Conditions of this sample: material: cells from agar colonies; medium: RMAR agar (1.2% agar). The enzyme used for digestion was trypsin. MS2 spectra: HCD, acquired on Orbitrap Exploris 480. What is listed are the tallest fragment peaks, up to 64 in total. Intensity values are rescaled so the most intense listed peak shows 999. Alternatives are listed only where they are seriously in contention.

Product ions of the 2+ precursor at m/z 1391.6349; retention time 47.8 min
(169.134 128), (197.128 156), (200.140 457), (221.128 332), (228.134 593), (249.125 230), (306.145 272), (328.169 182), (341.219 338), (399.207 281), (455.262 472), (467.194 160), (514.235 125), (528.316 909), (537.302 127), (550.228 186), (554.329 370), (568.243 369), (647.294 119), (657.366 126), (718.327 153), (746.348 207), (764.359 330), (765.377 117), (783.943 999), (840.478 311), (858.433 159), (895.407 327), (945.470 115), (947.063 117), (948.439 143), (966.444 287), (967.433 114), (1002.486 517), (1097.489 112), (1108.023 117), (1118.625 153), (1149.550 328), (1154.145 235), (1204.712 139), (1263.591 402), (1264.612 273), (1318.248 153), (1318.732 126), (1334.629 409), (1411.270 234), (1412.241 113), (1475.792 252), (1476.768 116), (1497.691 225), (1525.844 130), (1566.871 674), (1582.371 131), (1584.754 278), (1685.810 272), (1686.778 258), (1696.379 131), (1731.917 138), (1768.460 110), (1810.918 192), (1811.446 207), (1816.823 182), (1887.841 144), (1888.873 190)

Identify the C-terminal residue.
Lysine, K.

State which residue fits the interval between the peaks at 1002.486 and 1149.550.
That is a gap of 147.064, so it matches phenylalanine (F) (residue mass 147.068).

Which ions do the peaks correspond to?
528.316: y5; 657.366: y6; 858.433: y8; 945.470: y9; 1002.486: y10; 1149.550: y11; 1263.591: y12; 1334.629: y13; 1497.691: y14; 1584.754: y15; 1685.810: y16; 1816.823: y17; 1887.841: y18; 1108.023: y21++; 249.125: b2; 306.145: b3; 568.243: b5; 764.359: b7; 895.407: b8; 966.444: b9; 1097.489: b10; 550.228: b5-H2O; 647.294: b6-H2O; 746.348: b7-H2O; 948.439: b9-H2O; 221.128: a2; 169.134: internal-PV-CO; 197.128: internal-PV; 328.169: internal-PVM; 399.207: internal-PVMA; 467.194: internal-FGFD

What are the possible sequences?
TFGFDPVMAMTSYANFGSSNEPNAVK (near certain)

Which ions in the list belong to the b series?
b2, b3, b5, b7, b8, b9 and b10.

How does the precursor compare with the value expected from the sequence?
The theoretical value, m/z 1391.6280, yields a relative error of +5.0 ppm.

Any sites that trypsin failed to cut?
There are none.

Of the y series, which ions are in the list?
y5, y6, y8, y9, y10, y11, y12, y13, y14, y15, y16, y17, y18 and y21.